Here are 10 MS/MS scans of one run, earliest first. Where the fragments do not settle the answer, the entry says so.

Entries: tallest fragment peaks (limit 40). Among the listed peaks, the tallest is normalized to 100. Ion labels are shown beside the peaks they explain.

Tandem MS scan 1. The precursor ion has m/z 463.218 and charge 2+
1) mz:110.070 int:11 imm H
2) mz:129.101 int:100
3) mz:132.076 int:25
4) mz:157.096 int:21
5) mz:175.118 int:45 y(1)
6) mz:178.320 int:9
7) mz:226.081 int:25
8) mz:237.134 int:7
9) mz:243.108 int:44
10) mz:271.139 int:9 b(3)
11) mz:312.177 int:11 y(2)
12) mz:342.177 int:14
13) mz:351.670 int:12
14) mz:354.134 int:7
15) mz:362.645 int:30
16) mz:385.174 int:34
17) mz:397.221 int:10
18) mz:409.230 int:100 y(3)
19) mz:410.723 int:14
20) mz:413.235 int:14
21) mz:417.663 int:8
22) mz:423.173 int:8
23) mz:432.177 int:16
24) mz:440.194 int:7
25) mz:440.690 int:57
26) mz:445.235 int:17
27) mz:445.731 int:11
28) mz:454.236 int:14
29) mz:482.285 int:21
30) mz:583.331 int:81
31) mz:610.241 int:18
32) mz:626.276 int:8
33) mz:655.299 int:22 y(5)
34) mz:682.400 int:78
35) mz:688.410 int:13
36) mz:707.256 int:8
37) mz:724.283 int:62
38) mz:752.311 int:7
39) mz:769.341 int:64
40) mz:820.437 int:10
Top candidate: NVGDMPHR (40%)

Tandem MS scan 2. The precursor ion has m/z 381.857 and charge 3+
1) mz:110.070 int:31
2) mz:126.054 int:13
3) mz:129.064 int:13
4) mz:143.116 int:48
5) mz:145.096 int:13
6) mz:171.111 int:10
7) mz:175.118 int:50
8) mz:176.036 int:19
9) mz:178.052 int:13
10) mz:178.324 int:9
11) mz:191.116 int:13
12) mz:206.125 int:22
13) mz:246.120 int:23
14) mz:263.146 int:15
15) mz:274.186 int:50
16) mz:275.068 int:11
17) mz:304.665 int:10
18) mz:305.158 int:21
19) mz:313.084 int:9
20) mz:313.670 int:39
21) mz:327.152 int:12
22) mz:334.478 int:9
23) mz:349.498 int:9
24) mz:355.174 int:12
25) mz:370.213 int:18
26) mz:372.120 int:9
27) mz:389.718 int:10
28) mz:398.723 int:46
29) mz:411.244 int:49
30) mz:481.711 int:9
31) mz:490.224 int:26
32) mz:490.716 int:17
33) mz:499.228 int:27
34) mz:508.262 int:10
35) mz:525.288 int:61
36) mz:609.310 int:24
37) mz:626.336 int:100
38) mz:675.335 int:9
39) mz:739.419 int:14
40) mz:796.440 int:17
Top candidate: unknown

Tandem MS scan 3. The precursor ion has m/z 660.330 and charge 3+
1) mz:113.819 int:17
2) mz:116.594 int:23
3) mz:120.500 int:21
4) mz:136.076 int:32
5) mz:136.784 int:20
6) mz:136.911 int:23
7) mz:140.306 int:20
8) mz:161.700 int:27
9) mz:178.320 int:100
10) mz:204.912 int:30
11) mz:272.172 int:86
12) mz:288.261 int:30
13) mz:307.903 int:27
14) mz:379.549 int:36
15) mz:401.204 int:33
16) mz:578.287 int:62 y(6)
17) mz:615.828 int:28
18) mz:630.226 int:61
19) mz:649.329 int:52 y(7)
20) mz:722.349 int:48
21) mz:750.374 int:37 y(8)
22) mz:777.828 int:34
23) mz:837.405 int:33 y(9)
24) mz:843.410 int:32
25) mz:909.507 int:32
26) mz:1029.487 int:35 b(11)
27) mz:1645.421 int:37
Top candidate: AGTASTDRTPALSTASSASAR (90%)
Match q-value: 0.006 | Residues the ladder does not order: A1-A11, S16-R21

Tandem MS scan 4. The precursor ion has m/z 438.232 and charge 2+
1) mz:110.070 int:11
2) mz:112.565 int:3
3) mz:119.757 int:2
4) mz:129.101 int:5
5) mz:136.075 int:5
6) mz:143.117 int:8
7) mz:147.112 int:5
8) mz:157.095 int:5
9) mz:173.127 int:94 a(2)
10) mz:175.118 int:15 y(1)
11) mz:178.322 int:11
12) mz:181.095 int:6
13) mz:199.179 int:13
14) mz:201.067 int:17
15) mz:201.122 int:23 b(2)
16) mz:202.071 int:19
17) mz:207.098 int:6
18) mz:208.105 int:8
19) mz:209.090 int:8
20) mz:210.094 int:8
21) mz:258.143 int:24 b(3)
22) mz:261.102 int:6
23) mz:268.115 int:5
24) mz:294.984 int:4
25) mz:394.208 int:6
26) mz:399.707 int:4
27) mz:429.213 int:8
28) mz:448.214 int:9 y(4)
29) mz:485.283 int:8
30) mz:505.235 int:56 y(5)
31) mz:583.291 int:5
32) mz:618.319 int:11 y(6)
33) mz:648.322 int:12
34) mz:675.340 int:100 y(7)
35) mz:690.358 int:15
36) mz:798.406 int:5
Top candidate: SLGLGGTDR (90%)
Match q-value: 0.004 | Residues the ladder does not order: S1-L2, G6-D8

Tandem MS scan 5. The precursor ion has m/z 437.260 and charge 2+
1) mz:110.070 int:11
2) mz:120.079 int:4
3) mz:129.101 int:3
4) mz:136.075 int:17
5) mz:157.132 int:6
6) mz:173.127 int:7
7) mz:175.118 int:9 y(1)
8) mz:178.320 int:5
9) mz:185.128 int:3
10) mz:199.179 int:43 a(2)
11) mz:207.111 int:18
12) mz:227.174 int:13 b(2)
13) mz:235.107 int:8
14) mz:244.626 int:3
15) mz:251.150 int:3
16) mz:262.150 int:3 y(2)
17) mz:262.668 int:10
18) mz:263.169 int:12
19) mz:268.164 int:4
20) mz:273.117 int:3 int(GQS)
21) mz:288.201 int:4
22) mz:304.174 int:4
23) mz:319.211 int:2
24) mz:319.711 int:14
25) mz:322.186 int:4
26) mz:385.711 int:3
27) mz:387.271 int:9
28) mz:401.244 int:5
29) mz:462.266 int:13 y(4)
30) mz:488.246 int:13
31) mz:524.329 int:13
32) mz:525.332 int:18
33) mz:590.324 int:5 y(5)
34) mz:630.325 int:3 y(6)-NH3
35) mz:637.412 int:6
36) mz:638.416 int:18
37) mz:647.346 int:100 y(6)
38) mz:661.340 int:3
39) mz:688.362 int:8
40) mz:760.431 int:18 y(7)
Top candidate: LLGQSISR (98%)
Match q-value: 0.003 | Residues the ladder does not order: S5-I6

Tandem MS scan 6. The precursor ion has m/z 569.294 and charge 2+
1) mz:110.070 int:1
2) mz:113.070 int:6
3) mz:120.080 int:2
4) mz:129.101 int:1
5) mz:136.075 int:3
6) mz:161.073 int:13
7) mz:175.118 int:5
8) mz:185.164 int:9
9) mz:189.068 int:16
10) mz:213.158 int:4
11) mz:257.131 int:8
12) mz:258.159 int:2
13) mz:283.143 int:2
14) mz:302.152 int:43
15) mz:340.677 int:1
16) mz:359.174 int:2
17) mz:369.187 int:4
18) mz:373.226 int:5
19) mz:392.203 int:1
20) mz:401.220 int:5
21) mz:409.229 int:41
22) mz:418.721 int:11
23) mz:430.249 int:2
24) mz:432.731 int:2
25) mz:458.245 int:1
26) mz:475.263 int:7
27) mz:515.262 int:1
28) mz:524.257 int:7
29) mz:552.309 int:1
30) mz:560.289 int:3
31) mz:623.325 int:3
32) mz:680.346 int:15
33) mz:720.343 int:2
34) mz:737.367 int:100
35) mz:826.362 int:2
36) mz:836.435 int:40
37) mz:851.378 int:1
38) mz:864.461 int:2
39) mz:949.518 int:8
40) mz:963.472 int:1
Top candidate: unknown

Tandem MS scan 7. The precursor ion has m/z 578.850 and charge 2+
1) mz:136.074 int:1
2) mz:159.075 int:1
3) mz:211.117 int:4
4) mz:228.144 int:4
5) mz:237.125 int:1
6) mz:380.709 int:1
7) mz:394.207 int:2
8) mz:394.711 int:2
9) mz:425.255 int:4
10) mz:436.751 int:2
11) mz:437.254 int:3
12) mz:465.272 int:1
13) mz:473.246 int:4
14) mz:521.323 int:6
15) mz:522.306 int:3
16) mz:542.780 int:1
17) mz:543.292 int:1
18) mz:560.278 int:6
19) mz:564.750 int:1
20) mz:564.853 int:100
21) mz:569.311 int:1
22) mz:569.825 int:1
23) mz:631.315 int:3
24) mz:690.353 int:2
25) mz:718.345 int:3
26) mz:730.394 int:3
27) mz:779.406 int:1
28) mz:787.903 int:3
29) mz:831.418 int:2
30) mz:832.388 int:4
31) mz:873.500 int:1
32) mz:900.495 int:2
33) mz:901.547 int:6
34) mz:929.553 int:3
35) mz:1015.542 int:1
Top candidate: unidentified
Some peaks fit a peptide that may have been co-isolated: ASDLRFPINSASPNSR [z=3] - b(2) 159.075, y(4) 473.246, b(5) 543.292, y(5) 560.278, y(6) 631.315, b(6) 690.353, y(7) 718.345, y(8) 832.388, b(8) 900.495

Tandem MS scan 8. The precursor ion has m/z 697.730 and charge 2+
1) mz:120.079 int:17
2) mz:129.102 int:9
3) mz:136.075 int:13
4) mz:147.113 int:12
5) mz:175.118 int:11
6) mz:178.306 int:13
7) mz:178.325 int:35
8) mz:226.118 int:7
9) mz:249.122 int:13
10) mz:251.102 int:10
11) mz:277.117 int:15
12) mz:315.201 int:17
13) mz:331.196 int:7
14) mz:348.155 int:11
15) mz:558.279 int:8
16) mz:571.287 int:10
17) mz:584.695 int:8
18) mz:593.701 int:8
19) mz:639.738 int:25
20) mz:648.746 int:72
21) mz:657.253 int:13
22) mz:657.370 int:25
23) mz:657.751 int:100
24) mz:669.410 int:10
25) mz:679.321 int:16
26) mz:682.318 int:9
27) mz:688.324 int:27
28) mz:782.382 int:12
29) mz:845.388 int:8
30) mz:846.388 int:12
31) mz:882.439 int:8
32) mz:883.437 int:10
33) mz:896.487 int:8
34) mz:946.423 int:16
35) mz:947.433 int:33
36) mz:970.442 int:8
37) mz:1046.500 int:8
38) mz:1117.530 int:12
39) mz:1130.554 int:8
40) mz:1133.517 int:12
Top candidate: no reliable match

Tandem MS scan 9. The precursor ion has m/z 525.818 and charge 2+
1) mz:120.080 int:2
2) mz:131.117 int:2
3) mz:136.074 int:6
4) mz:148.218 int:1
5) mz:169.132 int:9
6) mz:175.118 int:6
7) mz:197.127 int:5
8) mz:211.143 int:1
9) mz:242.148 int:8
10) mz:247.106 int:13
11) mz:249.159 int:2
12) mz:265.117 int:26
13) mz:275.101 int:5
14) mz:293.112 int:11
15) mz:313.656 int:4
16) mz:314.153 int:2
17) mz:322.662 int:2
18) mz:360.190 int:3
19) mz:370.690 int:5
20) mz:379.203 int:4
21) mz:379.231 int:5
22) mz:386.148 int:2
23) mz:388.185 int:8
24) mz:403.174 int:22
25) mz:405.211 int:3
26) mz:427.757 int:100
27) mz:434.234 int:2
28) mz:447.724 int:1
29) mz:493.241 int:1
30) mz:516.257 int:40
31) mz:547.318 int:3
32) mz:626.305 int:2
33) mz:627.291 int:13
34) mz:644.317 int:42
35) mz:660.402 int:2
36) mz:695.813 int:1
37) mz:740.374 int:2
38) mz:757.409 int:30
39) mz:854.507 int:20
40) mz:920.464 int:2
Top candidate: unidentified

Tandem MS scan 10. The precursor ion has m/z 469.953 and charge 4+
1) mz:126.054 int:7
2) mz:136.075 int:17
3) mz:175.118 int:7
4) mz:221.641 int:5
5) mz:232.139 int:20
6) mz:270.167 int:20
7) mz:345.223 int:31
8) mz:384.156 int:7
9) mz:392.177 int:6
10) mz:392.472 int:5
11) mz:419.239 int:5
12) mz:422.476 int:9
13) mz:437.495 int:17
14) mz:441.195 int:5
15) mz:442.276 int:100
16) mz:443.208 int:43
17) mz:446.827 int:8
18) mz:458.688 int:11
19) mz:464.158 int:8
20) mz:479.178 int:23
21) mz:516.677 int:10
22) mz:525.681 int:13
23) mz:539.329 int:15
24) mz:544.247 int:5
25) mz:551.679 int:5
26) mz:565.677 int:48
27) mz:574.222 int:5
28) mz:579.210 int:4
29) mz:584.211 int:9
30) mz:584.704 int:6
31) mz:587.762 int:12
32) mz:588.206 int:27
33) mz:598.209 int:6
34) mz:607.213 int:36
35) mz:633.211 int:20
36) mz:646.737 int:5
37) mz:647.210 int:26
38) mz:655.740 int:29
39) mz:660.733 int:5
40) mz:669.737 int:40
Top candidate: not identified

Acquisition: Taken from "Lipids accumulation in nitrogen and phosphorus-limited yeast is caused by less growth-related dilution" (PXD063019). The study covers Yarrowia lipolytica and Rhodotorula toruloides. The sample: strain: IFO0880; material: cells; method: label-free data-dependent acquisition, Orbitrap Fusion Lumos. Proteins were digested with trypsin. For these spectra the fragmentation method was HCD.